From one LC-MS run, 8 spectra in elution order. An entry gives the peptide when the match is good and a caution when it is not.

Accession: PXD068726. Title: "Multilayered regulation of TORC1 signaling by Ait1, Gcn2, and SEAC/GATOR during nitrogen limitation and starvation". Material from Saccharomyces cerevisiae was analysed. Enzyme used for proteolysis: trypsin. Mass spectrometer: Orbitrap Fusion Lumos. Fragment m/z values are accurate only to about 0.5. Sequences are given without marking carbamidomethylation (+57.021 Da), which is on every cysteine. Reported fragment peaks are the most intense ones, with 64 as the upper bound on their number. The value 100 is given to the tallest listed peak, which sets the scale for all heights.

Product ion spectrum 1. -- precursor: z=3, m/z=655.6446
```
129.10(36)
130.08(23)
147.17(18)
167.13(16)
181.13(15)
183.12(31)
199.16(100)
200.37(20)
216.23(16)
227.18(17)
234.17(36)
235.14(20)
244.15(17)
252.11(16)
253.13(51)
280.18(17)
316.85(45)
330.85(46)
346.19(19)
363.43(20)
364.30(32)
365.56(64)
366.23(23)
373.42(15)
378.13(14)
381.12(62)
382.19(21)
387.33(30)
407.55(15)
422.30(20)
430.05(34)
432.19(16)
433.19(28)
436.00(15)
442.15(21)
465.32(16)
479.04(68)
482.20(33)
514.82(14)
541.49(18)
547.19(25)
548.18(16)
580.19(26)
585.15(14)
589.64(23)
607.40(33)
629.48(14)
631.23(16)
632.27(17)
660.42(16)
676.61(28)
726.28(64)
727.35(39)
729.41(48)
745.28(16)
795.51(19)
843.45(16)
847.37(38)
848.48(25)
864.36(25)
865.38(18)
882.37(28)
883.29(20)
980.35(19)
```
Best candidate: LIHDKS[+79.9663]PISS[+79.9663]PFTFSK picked at isotope +1 (confidence 0.85); alternatively LIHDKS[+79.9663]PIS[+79.9663]SPFTFSK picked at isotope +1 (confidence 0.15)
Same sequence; the site is what is uncertain.
Residues the ladder does not order: S6-I8, S9-S10, P11-F12
Fragment matches, assuming the first: 199.16 a2 | 479.04 b4 | 726.28 y6 | 381.12 y3 | 727.35 y6 13C | 129.10 y1-H2O | 234.17 y2 | 482.20 y4 | 607.40 b5 | 364.30 b3 | 387.33 b7-H3PO4^2+ | 882.37 y8-H3PO4 | 580.19 y14^3+ | 382.19 y3 13C | 883.29 y8-H3PO4 13C | 346.19 b3-H2O | 980.35 y8 | 147.17 y1 | 227.18 b2

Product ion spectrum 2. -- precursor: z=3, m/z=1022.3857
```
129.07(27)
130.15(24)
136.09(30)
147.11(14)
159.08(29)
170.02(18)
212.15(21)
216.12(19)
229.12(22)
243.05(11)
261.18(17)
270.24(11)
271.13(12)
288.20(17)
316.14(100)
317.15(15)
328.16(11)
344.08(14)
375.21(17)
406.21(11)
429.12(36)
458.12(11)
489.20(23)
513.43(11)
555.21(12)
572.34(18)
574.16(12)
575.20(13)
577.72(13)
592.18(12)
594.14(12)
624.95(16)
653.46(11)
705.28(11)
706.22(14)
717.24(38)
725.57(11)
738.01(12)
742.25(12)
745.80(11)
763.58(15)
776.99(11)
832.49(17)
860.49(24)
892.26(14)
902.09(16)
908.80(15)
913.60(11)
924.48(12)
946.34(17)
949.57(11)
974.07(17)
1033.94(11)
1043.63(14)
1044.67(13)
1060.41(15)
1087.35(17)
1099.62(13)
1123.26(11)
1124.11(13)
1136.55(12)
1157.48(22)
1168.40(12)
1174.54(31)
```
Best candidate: WEIYNDS[+79.9663]DDDDDNNVNNNDNNNNNK picked at isotope +1 (confidence 0.98)
Residues the ladder does not order: W1-E2, Y4-V15
Fragment matches: 316.14 b2 | 717.24 y6 | 429.12 b3 | 1174.54 y10 | 136.09 imm(Y) | 159.08 imm(W) | 129.07 y1-H2O | 489.20 y4 | 1157.48 y10-NH3 | 832.49 y7 | 288.20 a2 | 261.18 y2 | 375.21 y3 | 1060.41 y9 | 147.11 y1

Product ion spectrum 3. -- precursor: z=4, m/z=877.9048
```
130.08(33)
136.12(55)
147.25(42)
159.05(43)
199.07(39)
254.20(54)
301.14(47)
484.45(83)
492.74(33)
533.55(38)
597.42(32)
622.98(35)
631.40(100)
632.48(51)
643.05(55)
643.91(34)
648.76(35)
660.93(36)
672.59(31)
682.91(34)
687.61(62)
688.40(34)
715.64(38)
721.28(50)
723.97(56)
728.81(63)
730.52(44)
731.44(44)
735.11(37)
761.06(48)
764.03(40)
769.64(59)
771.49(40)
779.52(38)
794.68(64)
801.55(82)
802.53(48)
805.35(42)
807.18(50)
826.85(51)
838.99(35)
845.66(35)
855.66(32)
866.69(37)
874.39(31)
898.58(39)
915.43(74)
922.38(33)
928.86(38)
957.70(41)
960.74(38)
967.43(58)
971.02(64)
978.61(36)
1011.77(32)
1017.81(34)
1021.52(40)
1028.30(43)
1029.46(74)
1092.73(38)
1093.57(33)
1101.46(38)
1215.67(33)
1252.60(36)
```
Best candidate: RPS[+79.9663]QDGRSTPVLYNCENEYSCINGIQELK picked at isotope +1 (confidence 0.35); alternatively RPSQDGRST[+79.9663]PVLYNCENEYSCINGIQELK picked at isotope +1 (confidence 0.30); alternatively RPSQDGRS[+79.9663]TPVLYNCENEYSCINGIQELK picked at isotope +1 (confidence 0.15); alternatively RPS[+79.9663]QDGRSTPVLYNCENEYSCIN[+0.9840]GIQELK (confidence 0.10)
Fragment matches, assuming the first: 631.40 b11^2+ | 484.45 b9-H3PO4^2+ | 801.55 y7 | 971.02 b16^2+ | 687.61 y6 | 769.64 b13^2+ | 136.12 imm(Y) | 254.20 b2 | 826.85 b14^2+ | 721.28 b6 | 802.53 y7 13C | 1028.30 b17^2+ | 147.25 y1 | 928.86 y15^2+ | 1092.73 b18^2+

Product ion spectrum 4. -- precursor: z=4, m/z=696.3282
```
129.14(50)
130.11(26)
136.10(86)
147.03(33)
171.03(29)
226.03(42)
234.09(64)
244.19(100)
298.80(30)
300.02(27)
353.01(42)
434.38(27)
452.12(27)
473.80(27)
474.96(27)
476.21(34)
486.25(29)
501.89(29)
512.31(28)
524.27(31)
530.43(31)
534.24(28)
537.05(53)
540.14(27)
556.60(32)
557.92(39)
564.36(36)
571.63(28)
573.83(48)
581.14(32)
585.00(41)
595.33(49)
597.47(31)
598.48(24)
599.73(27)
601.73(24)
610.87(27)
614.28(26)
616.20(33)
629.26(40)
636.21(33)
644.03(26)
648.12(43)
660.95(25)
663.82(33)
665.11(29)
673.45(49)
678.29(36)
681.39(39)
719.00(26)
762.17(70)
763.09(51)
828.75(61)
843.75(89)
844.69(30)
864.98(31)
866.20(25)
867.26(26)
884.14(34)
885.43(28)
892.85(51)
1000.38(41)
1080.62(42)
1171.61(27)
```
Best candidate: NDS[+79.9663]PSDTSIVYETVIHDNDLNKPK picked at isotope +1 (confidence 0.85); alternatively NDSPS[+79.9663]DTSIVYETVIHDNDLNKPK picked at isotope +1 (confidence 0.05); alternatively NDSPSDT[+79.9663]SIVYETVIHDNDLNKPK picked at isotope +1 (confidence 0.05)
Same sequence; the site is what is uncertain.
Residues the ladder does not order: N1-S5, D6-I9, E12-I15, H16-D17, N18-L20, N21-K22
Fragment matches, assuming the first: 244.19 y2 | 843.75 y14^2+ | 136.10 imm(Y) | 762.17 y13^2+ | 828.75 y7 | 892.85 y15^2+ | 129.14 y1-H2O | 1080.62 y9 | 147.03 y1 | 581.14 b5 | 486.25 y4 | 867.26 b8-NH3

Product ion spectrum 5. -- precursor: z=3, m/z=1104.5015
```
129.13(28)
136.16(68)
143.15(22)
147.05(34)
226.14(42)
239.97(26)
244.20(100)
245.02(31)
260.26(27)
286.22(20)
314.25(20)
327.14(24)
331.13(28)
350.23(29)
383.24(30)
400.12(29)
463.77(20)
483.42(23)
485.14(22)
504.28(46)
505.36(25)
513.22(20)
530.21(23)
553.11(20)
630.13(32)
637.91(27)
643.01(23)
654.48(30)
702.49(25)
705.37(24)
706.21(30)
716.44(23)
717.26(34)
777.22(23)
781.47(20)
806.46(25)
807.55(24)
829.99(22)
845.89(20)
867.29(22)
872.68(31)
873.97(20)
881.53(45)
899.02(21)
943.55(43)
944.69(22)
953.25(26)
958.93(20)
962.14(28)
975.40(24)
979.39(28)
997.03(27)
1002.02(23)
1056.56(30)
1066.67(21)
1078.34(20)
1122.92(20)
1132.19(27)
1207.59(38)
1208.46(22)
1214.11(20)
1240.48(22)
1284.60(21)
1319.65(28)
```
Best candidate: STSTNDFSENS[+79.9663]LDAPHDQEVIHTSNPFLK picked at isotope +1 (confidence 0.25); alternatively STST[+79.9663]NDFSENSLDAPHDQEVIHTSNPFLK picked at isotope +1 (confidence 0.20); alternatively S[+79.9663]TSTNDFSENSLDAPHDQEVIHTSNPFLK picked at isotope +1 (confidence 0.15); alternatively STSTNDFS[+79.9663]ENSLDAPHDQEVIHTSNPFLK picked at isotope +1 (confidence 0.15)
Same sequence; the site is what is uncertain.
Fragment matches, assuming the first: 504.28 y4 | 881.53 y15^2+ | 943.55 y8 | 147.05 y1 | 1056.56 y9 | 129.13 y1-H2O | 260.26 y2 | 806.46 y7 | 705.37 y6 | 643.01 y11^2+ | 944.69 y8 13C | 1284.60 y11 | 1078.34 b19^2+ | 781.47 y20^3+

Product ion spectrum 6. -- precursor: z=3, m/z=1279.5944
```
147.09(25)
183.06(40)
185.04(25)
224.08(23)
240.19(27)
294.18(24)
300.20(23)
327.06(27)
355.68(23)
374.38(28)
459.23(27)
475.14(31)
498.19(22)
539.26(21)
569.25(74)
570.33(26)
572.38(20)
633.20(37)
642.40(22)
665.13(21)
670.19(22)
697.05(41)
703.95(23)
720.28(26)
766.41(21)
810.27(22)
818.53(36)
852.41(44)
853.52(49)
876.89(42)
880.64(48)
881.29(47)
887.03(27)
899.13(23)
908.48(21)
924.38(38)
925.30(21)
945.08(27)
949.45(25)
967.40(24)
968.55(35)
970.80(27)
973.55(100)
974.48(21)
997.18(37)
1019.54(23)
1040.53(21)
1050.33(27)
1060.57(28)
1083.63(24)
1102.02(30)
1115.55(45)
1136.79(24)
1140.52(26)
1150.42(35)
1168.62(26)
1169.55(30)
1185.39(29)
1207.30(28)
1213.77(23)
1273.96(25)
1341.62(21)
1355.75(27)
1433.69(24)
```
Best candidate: RPLSDTPISSNWNSPGITEENTPSDS[+79.9663]PENSATNLK picked at isotope +1 (confidence 0.35); alternatively RPLSDTPISSNWNS[+79.9663]PGITEENTPSDSPENSATNLK picked at isotope +1 (confidence 0.25); alternatively RPLSDTPISSNWNSPGITEENTPS[+79.9663]DSPENSATNLK picked at isotope +1 (confidence 0.15); alternatively RPLSDTPISSNWNSPGITEENT[+79.9663]PSDSPENSATNLK picked at isotope +1 (confidence 0.05)
Same sequence; the site is what is uncertain.
Fragment matches, assuming the first: 973.55 y9 | 569.25 b5 | 880.64 b8 | 633.20 y6 | 475.14 y4 | 374.38 y3 | 1168.62 b11 | 570.33 b5 13C | 720.28 y13^2+ | 1140.52 y10 | 147.09 y1 | 967.40 b9 | 642.40 a6 | 974.48 y9 13C | 1341.62 y13-H3PO4

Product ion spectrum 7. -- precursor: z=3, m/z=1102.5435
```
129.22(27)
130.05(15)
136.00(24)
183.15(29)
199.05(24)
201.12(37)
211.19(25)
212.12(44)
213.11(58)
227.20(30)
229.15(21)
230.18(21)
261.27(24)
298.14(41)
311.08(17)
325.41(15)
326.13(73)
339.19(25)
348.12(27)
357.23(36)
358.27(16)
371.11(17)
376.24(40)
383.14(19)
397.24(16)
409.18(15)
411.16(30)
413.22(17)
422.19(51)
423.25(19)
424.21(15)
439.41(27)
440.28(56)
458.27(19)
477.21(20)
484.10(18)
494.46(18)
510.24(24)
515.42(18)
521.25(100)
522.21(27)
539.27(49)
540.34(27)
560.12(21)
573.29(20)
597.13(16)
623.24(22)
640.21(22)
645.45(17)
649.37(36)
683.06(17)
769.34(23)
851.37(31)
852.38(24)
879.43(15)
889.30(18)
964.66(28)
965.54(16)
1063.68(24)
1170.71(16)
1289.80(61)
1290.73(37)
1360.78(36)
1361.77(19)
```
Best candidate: EVQTVTWTLCGT[+79.9663]PDYIAPEVITTKPYNK picked at isotope +1 (confidence 0.60); alternatively EVQTVTWT[+79.9663]LCGTPDYIAPEVITTKPYNK picked at isotope +1 (confidence 0.15); alternatively EVQTVT[+79.9663]WTLCGTPDYIAPEVITTKPYNK picked at isotope +1 (confidence 0.05); alternatively EVQTVTWTLCGTPDY[+79.9663]IAPEVITTKPYNK picked at isotope +1 (confidence 0.05)
Same sequence; the site is what is uncertain.
Fragment matches, assuming the first: 521.25 y4 | 1289.80 y11 | 440.28 b4-H2O | 539.27 b5-H2O | 201.12 a2 | 1290.73 y11 13C | 1360.78 y12 | 357.23 b3 | 649.37 y5 | 851.37 y7 | 964.66 y8 | 129.22 y1-H2O | 522.21 y4 13C | 211.19 b2-H2O | 339.19 b3-H2O | 261.27 y2 | 1063.68 y9 | 136.00 imm(Y) | 229.15 b2 | 458.27 b4 | 1361.77 y12 13C | 645.45 y11^2+ | 965.54 y8 13C | 597.13 y10^2+ | 325.41 y5^2+

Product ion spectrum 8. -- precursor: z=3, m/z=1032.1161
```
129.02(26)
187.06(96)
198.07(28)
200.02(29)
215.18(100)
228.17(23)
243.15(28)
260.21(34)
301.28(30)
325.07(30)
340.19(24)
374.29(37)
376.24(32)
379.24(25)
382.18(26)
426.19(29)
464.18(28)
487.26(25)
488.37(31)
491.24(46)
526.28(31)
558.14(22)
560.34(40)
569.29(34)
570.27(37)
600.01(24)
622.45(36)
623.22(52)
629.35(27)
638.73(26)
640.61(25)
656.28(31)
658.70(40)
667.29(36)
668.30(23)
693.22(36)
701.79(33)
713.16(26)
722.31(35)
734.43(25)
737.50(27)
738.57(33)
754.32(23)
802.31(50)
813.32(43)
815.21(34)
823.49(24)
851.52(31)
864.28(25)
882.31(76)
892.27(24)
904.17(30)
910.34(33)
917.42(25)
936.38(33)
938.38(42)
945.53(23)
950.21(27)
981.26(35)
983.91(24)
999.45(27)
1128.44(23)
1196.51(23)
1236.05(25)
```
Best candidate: DVMGGGASNFNNM[+15.9949]MLENSDLS[+79.9663]PNDLNLK picked at isotope +1 (confidence 0.80); alternatively DVMGGGASNFNNM[+15.9949]MLENS[+79.9663]DLSPNDLNLK picked at isotope +1 (confidence 0.10)
Same sequence; the site is what is uncertain.
Fragment matches, assuming the first: 215.18 b2 | 187.06 a2 | 813.32 y7 | 374.29 y3 | 570.27 b7-H2O | 260.21 y2 | 936.38 b10 | 243.15 y2-NH3 | 999.45 precursor-H3PO4^3+ | 129.02 y1-H2O | 487.26 y4 | 892.27 y15^2+